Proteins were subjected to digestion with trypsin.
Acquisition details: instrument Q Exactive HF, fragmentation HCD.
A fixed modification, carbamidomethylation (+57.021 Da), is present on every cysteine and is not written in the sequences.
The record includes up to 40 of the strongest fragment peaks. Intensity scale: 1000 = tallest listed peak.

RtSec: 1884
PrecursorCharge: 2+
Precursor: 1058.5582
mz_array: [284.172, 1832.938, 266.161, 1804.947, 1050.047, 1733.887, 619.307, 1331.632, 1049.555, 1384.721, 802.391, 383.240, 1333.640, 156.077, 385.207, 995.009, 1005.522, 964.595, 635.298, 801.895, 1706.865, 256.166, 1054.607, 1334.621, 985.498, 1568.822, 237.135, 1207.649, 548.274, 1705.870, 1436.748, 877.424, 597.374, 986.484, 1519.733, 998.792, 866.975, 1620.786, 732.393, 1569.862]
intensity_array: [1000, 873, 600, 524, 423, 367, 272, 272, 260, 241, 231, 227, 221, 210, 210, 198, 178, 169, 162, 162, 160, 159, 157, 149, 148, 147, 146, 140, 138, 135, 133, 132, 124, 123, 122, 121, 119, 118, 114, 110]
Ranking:
1) AAIEYAITNDRDSVTLVHK, probability 99%
Precursor error: +2.7 ppm; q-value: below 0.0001; Observed mass: 2115.102 Da; Order not shown by the fragments: A1-I3, T8-D10, R11-D12, S13-V14
Ions assigned:
- 237.135: internal-VH
- 256.166: b3
- 266.161: y2-H2O
- 284.172: y2
- 383.240: y3
- 385.207: b4
- 548.274: b5
- 597.374: y5
- 619.307: b6
- 732.393: b7
- 801.895: b15-H2O++
- 802.391: b15-NH3++
- 985.498: b18++
- 1049.555: parent-H2O++
- 1050.047: parent-NH3++
- 1054.607: y9
- 1333.640: b12
- 1384.721: y12
- 1519.733: b14
- 1568.822: y14
- 1620.786: b15
- 1705.870: a16
- 1706.865: a16 isotope
- 1733.887: b16
- 1804.947: a17
- 1832.938: b17